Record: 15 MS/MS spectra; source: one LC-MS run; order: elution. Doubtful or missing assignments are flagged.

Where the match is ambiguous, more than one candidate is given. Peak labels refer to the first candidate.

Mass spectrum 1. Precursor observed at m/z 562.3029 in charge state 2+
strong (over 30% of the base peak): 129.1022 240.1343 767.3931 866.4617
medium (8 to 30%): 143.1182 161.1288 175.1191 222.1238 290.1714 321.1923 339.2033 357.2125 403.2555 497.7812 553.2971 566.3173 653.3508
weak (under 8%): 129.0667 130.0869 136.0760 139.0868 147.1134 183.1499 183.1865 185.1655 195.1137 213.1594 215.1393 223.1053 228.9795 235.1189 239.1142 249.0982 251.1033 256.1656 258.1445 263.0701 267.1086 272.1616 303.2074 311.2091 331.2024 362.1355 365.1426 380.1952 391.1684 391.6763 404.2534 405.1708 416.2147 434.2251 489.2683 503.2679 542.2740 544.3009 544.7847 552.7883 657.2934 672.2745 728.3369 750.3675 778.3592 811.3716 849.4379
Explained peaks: 147.1134 [y1 +K], 290.1714 [y2 +E(me)], 403.2555 [y3 +L], 566.3173 [y4 +Y], 653.3508 [y5 +S], 767.3931 [y6 +N], 866.4617 [y7 +V], 497.7812 [y8++ +K], 258.1445 [b2 +EK], 357.2125 [b3 +V], 129.1022 [y1-H2O], 130.0869 [y1-NH3], 272.1616 [y2-H2O], 750.3675 [y6-NH3], 849.4379 [y7-NH3], 489.2683 [y8-NH3++], 240.1343 [b2-H2O], 339.2033 [b3-H2O], 553.2971 [p-H2O++], 223.1053 [int. SY-CO], 251.1033 [int. SY], 365.1426 [int. NSY], 136.0760 [immonium Y]
Likeliest peptide: EKVNSYLE(me)K - moderate / EKVNSYLEK(me) - very weak
Too few site-determining ions to place the modification firmly.

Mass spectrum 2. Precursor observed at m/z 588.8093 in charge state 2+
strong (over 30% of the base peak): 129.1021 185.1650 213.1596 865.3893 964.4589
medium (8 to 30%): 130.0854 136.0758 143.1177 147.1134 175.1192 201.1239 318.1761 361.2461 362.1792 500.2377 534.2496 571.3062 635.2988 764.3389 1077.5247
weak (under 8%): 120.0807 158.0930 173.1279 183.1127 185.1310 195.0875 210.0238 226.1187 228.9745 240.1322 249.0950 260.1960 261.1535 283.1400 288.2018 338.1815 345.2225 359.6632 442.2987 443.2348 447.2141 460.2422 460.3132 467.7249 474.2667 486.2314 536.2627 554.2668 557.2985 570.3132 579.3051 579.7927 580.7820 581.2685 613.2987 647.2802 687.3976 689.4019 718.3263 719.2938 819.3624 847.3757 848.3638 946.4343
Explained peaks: 147.1134 [y1 +K], 261.1535 [y2 +N], 318.1761 [y3 +G], 447.2141 [y4 +E], 534.2496 [y5 +S], 635.2988 [y6 +T], 764.3389 [y7 +E], 865.3893 [y8 +T], 964.4589 [y9 +V], 1077.5247 [y10 +L], 213.1596 [b2 +VL], 129.1021 [y1-H2O], 130.0854 [y1-NH3], 847.3757 [y8-H2O], 848.3638 [y8-NH3], 946.4343 [y9-H2O], 185.1650 [a2], 579.7927 [p-H2O++], 173.1279 [int. VT-CO], 183.1127 [int. VT-H2O], 201.1239 [int. VT]
Likeliest peptide: VLVTETSEGNK - very strong
Modified residues: none; Bonds covered: 10 of 10; Order not shown by the fragments: none

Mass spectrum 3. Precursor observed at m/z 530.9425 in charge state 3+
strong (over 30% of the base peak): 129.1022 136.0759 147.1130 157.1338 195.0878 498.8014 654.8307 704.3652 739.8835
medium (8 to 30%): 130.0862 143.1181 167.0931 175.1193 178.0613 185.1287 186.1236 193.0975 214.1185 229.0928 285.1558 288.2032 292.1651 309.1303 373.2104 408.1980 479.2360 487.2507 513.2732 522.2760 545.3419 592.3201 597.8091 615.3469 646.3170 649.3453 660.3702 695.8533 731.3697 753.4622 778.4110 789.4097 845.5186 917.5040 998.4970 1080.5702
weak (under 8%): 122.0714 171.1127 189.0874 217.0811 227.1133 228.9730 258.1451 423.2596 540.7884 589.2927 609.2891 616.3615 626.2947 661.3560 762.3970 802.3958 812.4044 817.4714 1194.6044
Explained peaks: 147.1130 [y1 +K], 373.2104 [y3 +PE], 487.2507 [y4 +N], 615.3469 [y5 +K], 778.4110 [y6 +Y], 998.4970 [y8 +GY], 195.0878 [b2 +GH], 309.1303 [b3 +N], 408.1980 [b4 +V], 479.2360 [b5 +A], 592.3201 [b6 +L], 649.3453 [b7 +G], 812.4044 [b8 +Y], 129.1022 [y1-H2O], 130.0862 [y1-NH3], 258.1451 [y2-H2O], 167.0931 [a2], 285.1558 [int. NVA], 136.0759 [immonium Y]
Likeliest peptide: GHNVALGYYKNPEK isolated at M+1 - very strong
Modified residues: none; Bonds covered: 11 of 13; Order not shown by the fragments: G1-H2, P12-E13

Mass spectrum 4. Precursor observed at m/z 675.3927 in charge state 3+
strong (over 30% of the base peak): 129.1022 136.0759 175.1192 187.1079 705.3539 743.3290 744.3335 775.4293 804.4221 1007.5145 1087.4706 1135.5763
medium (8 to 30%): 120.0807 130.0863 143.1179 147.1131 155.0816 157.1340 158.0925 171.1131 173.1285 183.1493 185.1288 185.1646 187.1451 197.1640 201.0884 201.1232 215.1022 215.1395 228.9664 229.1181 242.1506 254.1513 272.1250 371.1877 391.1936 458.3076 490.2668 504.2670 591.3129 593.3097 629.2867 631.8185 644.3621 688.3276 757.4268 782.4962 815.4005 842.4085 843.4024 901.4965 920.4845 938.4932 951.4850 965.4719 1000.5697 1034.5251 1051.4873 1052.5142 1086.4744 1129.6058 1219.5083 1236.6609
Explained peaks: 147.1131 [y1 +K], 644.3621 [y6], 901.4965 [y8 +EK], 1000.5697 [y9 +V], 1129.6058 [y10 +E], 129.1022 [y1-H2O], 130.0863 [y1-NH3], 201.1232 [y2-NH3]
Likeliest peptide: KIAVLDAALEVEKPEISAK - strong
Modified residues: none; Bonds covered: 5 of 18; Order not shown by the fragments: K1-L9, E12-K13, P14-A18

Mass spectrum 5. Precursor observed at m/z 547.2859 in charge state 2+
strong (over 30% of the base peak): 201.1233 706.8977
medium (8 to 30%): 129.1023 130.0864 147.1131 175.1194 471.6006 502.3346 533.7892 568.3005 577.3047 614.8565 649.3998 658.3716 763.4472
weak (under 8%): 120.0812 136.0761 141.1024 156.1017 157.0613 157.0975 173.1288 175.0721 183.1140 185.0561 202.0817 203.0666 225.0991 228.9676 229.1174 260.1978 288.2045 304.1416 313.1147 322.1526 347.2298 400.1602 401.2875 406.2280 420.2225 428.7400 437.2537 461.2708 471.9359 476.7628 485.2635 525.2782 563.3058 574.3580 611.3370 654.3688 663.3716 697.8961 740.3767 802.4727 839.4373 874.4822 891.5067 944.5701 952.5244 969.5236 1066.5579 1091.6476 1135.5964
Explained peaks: 175.1194 [y1 +R], 288.2045 [y2 +L], 401.2875 [y3 +L], 502.3346 [y4 +T], 649.3998 [y5 +F], 763.4472 [y6 +N], 891.5067 [y7 +Q], 203.0666 [b2 +N(deam)S], 874.4822 [y7-NH3], 437.2537 [y7-H2O++], 185.0561 [b2-H2O], 313.1147 [b3-H2O], 175.0721 [a2], 120.0812 [immonium F]
Likeliest peptide: N(deam)SQNFTLLR - very strong
Modified residues: deamidation on N1; Bonds covered: 7 of 8; Order not shown by the fragments: N1-S2

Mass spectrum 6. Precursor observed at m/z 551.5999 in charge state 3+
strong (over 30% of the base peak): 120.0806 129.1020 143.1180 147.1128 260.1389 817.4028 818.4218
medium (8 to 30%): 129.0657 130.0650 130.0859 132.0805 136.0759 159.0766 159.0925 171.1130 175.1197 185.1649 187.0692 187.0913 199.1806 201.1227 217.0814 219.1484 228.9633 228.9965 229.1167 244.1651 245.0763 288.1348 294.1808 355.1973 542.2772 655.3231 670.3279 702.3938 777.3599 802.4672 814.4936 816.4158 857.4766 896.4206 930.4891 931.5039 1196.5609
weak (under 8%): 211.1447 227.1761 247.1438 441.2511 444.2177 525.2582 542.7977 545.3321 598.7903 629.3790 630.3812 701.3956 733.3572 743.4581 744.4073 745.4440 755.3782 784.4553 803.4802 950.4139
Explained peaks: 147.1128 [y1 +K], 294.1808 [y2 +F], 441.2511 [y3 +F], 733.3572 [y5 +EY], 896.4206 [y6 +Y], 1196.5609 [y9 +GDK], 598.7903 [y9++], 655.3231 [y10++ +L], 777.3599 [y12++ +N(deam)E], 129.1020 [y1-H2O], 130.0859 [y1-NH3], 120.0806 [immonium F], 136.0759 [immonium Y]
Likeliest peptide: VN(deam)ELGDKYEYFFK - very strong
Modified residues: deamidation on N2; Bonds covered: 8 of 12; Order not shown by the fragments: N2-E3, G5-K7, E9-Y10

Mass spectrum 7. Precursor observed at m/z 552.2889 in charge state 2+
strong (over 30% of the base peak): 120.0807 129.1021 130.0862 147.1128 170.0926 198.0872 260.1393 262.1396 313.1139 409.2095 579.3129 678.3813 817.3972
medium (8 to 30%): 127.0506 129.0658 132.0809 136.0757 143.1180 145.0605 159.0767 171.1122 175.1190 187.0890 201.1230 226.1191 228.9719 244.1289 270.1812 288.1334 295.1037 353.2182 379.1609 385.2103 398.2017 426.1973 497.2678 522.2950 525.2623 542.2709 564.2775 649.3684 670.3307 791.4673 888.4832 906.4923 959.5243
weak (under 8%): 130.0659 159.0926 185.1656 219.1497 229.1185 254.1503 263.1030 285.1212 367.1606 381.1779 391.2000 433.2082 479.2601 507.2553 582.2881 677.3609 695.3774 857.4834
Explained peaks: 147.1128 [y1 +K], 262.1396 [y2 +D], 409.2095 [y3 +F], 522.2950 [y4 +I], 579.3129 [y5 +G], 678.3813 [y6 +V], 791.4673 [y7 +L], 888.4832 [y8 +D(-h2o)], 959.5243 [y9 +A], 145.0605 [b2 +GS], 313.1139 [b4 +AD(-h2o)], 426.1973 [b5 +L], 525.2623 [b6 +V], 582.2881 [b7 +G], 695.3774 [b8 +I], 129.1021 [y1-H2O], 130.0862 [y1-NH3], 244.1289 [y2-H2O], 391.2000 [y3-H2O], 127.0506 [b2-H2O], 198.0872 [b3-H2O], 295.1037 [b4-H2O], 507.2553 [b6-H2O], 564.2775 [b7-H2O], 677.3609 [b8-H2O], 285.1212 [a4], 398.2017 [a5], 497.2678 [a6], 143.1180 [int. GI-CO], 159.0767 [int. SA], 171.1122 [int. GI], 263.1030 [int. FD], 270.1812 [int. LVG], 433.2082 [int. GIFD], 120.0807 [immonium F]
Likeliest peptide: GSAD(-h2o)LVGIFDK - weak / GS(-h2o)ADLVGIFDK - very weak
Too few site-determining ions to place the modification firmly.

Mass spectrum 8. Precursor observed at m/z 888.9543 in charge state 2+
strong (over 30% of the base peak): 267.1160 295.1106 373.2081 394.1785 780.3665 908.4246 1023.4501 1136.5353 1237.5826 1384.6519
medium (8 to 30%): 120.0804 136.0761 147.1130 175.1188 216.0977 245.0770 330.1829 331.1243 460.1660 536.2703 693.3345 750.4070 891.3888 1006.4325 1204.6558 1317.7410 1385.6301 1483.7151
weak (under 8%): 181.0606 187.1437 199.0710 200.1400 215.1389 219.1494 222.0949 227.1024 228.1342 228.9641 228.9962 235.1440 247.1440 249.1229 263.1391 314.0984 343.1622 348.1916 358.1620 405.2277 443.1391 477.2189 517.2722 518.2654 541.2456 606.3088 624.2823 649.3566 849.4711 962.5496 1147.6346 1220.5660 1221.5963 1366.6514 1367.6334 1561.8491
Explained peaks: 147.1130 [y1 +K], 373.2081 [y3 +PE], 536.2703 [y4 +Y], 649.3566 [y5 +L], 750.4070 [y6 +T], 849.4711 [y7 +V], 962.5496 [y8 +L], 1147.6346 [y10 +GQ], 1204.6558 [y11 +G], 1317.7410 [y12 +L], 216.0977 [b2 +SQ], 331.1243 [b3 +D], 460.1660 [b4 +E], 518.2654 [y4-H2O], 199.0710 [b2-NH3], 314.0984 [b3-NH3], 443.1391 [b4-NH3], 228.1342 [int. LGG], 358.1620 [int. DEL], 136.0761 [immonium Y]
Likeliest peptide: SQDELGGQLVTLYPEK - very strong
Modified residues: none; Bonds covered: 12 of 15; Order not shown by the fragments: S1-Q2, G7-Q8, P14-E15

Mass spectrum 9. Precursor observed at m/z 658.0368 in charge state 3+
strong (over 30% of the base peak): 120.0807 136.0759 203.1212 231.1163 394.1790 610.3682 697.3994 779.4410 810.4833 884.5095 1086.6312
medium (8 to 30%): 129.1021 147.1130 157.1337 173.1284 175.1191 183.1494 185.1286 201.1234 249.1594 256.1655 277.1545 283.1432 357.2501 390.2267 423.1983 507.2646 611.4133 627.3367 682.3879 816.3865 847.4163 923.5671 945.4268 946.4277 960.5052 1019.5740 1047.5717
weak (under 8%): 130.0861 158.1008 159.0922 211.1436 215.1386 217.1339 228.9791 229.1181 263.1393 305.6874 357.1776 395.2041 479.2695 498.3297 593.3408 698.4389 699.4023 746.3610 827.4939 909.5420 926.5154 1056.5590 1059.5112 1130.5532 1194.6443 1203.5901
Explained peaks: 147.1130 [y1 +K], 357.2501 [y3 +PL], 699.4023 [y7], 909.5420 [y9 +PL], 129.1021 [y1-H2O], 130.0861 [y1-NH3], 682.3879 [y7-NH3], 211.1436 [b2-NH3], 627.3367 [b11-H2O++], 120.0807 [immonium F]
Likeliest peptide: KVTFVVEEEPLGDLGPLK isolated at M+2 - very weak

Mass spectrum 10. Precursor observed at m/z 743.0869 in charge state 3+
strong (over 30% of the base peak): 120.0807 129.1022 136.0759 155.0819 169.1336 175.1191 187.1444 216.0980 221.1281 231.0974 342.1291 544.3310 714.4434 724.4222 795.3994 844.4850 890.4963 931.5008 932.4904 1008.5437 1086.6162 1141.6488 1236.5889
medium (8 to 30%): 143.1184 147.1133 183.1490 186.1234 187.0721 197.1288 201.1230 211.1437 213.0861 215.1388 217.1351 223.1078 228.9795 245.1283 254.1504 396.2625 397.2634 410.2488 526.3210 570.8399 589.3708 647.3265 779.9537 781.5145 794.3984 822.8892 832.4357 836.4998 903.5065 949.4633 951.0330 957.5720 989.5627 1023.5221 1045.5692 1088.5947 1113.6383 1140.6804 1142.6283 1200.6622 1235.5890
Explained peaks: 175.1191 [y1 +R], 589.3708 [y5], 890.4963 [y8 +SVD], 989.5627 [y9 +V], 1086.6162 [y10 +P], 832.4357 [b8], 931.5008 [b9 +V], 1141.6488 [b11 +PL], 186.1234 [y3-H2O++], 903.5065 [a9], 1113.6383 [a11], 136.0759 [immonium Y]
Likeliest peptide: YGVRPTTGVPLPVSVDSLITR - strong
Modified residues: none; Bonds covered: 7 of 20; Order not shown by the fragments: Y1-G8, P10-L11, S14-D16, S17-T20

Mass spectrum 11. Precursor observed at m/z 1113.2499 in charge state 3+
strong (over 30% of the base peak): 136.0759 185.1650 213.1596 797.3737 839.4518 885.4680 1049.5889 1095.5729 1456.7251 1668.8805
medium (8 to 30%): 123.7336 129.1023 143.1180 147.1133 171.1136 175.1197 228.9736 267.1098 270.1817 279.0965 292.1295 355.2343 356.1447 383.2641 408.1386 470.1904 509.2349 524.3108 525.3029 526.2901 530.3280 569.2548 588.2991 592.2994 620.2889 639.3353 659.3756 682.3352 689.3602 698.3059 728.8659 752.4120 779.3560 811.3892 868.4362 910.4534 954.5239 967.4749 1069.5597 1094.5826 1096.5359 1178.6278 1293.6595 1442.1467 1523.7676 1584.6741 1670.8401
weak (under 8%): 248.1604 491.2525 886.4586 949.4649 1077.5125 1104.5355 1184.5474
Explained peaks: 147.1133 [y1 +K], 248.1604 [y2 +T], 524.3108 [y4 +YL], 639.3353 [y5 +D], 752.4120 [y6 +I], 839.4518 [y7 +S], 1049.5889 [y9 +PI], 525.3029 [y9++], 1178.6278 [y10 +E], 1293.6595 [y11 +D], 1456.7251 [y12 +Y], 728.8659 [y12++], 1668.8805 [b14], 129.1023 [y1-H2O], 408.1386 [int. YDE], 491.2525 [int. LVYD], 526.2901 [int. PISID], 136.0759 [immonium Y]
Likeliest peptide: ILIDYARN(deam)SSLQHRLVYDEPISIDYLTK isolated at M+1 - weak / ILIDYARNSSLQ(deam)HRLVYDEPISIDYLTK isolated at M+1 - very weak / ILIDYARNSSLQHRLVYDEPISIDYLTK isolated at M+2 - very weak
Deamidation and a 13C precursor both add about 1 Da.

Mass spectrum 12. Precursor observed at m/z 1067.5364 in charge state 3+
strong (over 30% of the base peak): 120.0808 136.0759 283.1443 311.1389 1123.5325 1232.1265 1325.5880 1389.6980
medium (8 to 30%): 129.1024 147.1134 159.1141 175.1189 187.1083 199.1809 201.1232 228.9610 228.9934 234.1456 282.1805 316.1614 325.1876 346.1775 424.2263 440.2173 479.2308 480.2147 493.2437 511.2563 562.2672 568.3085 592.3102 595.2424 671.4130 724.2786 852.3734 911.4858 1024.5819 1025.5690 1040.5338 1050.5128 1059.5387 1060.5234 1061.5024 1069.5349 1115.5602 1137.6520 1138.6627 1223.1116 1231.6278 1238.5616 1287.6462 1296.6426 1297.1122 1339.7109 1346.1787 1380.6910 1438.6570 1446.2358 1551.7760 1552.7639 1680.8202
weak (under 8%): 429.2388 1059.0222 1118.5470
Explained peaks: 147.1134 [y1 +K], 234.1456 [y2 +S], 480.2147 [y4 +MD], 595.2424 [y5 +D], 724.2786 [y6 +E], 852.3734 [y7 +K], 1123.5325 [y10 +GTI], 562.2672 [y10++], 1238.5616 [y11 +N(deam)], 1325.5880 [y12 +S], 1438.6570 [y13 +I], 1551.7760 [y14 +L], 1680.8202 [y15 +E], 1069.5349 [y19++], 1231.6278 [y22++ +PLN], 311.1389 [b2 +FY], 424.2263 [b3 +I], 511.2563 [b4 +S], 129.1024 [y1-H2O], 1060.5234 [y19-H2O++], 1223.1116 [y22-NH3++], 1287.6462 [y23-NH3++], 1380.6910 [y25-NH3++], 493.2437 [b4-H2O], 592.3102 [b5-H2O], 1389.6980 [b12-H2O], 1059.5387 [b19-NH3++], 283.1443 [a2], 159.1141 [int. SV-CO], 187.1083 [int. SV], 201.1232 [int. IS], 325.1876 [int. PLN], 429.2388 [int. ISVE], 440.2173 [int. PLND], 568.3085 [int. PLNDK], 120.0808 [immonium F], 136.0759 [immonium Y], 1232.1265 [y22++ M+1]
Likeliest peptide: FYISVEPLNDKTIELISN(deam)GTIKEDMDSK - very strong
Modified residues: deamidation on N18; Bonds covered: 17 of 27; Order not shown by the fragments: F1-Y2, V5-E6, P7-N9, D10-I13, G19-I21, M25-D26

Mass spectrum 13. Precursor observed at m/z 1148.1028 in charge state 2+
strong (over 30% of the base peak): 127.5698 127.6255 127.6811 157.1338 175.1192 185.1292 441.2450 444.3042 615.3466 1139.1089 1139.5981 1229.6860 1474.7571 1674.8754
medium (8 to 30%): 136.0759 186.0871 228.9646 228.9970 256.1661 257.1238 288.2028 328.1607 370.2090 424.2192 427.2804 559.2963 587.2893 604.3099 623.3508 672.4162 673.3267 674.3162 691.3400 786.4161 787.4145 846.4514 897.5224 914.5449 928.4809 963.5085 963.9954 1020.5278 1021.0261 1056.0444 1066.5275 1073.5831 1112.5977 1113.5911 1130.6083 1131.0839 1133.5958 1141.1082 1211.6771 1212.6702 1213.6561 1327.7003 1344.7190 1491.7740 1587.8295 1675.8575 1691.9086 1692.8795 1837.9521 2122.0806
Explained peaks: nothing assigned
Likeliest peptide: unidentified

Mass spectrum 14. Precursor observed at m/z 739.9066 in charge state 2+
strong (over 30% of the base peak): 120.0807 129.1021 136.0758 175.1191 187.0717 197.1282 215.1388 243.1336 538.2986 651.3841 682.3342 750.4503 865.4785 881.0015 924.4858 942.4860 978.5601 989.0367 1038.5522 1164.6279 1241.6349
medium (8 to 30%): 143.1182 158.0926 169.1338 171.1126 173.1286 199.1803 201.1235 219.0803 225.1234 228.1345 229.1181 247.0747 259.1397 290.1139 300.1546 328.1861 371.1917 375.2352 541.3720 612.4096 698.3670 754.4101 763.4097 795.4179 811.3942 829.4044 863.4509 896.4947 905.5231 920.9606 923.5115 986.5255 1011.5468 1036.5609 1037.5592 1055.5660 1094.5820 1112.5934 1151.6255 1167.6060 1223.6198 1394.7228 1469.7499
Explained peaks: 175.1191 [y1 +R], 375.2352 [y3 +VT], 538.2986 [y4 +Y], 651.3841 [y5 +L], 750.4503 [y6 +V], 865.4785 [y7 +D], 978.5601 [y8 +L], 1164.6279 [y10 +GE], 371.1917 [b4], 158.0926 [y1-NH3], 259.1397 [y2-NH3], 300.1546 [int. GEL], 328.1861 [int. LDV], 136.0758 [immonium Y]
Likeliest peptide: DVVGELDVLYVTR isolated at M+1 - strong
Modified residues: none; Bonds covered: 9 of 12; Order not shown by the fragments: D1-V3, V11-T12

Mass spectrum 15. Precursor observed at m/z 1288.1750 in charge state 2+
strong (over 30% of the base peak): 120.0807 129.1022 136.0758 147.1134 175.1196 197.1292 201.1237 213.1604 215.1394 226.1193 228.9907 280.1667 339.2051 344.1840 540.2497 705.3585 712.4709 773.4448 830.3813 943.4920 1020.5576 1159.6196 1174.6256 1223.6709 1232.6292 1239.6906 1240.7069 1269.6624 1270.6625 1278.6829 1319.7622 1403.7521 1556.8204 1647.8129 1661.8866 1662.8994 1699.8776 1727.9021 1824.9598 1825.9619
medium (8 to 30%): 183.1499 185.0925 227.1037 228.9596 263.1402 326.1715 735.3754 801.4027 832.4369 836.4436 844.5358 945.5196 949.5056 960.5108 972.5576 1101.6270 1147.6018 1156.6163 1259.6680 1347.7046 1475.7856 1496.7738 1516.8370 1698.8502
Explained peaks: 147.1134 [y1 +K], 773.4448 [y8], 1101.6270 [y12], 1496.7738 [y15 +TMY], 215.1394 [b2 +LT], 344.1840 [b3 +E], 735.3754 [b6 +MIF], 949.5056 [b8 +LT], 129.1022 [y1-H2O], 197.1292 [b2-H2O], 326.1715 [b3-H2O], 120.0807 [immonium F], 136.0758 [immonium Y]
Likeliest peptide: LTEMIFLTETMYSAGIAASLNAVK isolated at M+1 - moderate

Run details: Sample conditions: organism: Metallosphaera javensis; material: whole cells; treatment: none (host monoculture). Proteins were cut into peptides with trypsin. Setup: Orbitrap Exploris 480, HCD.